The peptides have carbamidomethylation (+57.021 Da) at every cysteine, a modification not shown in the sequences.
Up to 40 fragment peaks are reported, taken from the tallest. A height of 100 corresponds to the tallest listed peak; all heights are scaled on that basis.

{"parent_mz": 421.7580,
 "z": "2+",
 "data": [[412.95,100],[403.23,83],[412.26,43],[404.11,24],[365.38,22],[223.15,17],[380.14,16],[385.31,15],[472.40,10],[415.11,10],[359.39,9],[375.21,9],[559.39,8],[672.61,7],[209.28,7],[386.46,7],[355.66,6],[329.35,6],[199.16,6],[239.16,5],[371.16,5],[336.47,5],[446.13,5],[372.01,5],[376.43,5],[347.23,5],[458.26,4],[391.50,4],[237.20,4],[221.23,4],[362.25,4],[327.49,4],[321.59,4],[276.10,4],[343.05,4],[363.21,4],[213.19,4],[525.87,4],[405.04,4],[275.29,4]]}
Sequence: IGLSLAP[+15.9949]R, probability 70%; alternatively ISGLPVTR, probability 5%
Different peptides fit this precursor.
What each peak is, assuming the first: y3 = 359.39, y4 = 472.40, y5 = 559.39, y6 = 672.61, y7^2+ = 365.38, parent-H2O^2+ = 412.95

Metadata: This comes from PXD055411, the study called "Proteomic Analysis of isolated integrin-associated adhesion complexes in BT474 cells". Source species: Homo sapiens. Sample conditions: strain: BT474; material: isolated integrin-associated adhesion complexes. Tandem mass spectra were obtained on LTQ FT. MS2 resolution: low (0.5 m/z tolerance).